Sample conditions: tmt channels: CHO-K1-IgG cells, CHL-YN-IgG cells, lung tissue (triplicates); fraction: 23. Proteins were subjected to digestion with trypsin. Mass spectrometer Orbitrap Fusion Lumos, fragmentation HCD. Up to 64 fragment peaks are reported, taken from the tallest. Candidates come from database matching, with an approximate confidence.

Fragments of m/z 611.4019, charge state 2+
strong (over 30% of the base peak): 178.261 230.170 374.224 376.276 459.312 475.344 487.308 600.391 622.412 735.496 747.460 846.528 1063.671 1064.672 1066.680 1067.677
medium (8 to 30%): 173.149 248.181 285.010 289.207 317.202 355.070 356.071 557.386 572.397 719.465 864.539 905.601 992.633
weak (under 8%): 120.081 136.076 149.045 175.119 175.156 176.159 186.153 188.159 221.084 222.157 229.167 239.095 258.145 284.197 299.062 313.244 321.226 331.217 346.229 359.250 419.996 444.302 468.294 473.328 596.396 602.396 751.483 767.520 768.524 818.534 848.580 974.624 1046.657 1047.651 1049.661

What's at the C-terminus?
Lysine [K].

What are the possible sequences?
{"[+229.1629]-SGLLFVK[+229.1629]": "99%"}

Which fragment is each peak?
376.276 [y1+] | 475.344 [y2+] | 622.412 [y3+] | 735.496 [y4+] | 848.580 [y5+] | 905.601 [y6+] | 317.202 [b1+] | 374.224 [b2+] | 487.308 [b3+] | 600.391 [b4+] | 747.460 [b5+] | 846.528 [b6+] | 359.250 [y1-NH3+] | 289.207 [a1+] | 346.229 [a2+] | 459.312 [a3+] | 572.397 [a4+] | 719.465 [a5+] | 818.534 [a6+] | 602.396 [p-H2O++] | 284.197 [internal-GLL] | 120.081 [F immonium] | 230.170 [cleaved tag]

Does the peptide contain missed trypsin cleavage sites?
It has none.

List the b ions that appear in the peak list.
b1, b2, b3, b4, b5 and b6.

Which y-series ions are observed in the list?
y1, y2, y3, y4, y5 and y6.

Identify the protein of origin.
Ribonuclease H2 subunit B (Rnaseh2b, A0A061IKH0), residues 32 to 38.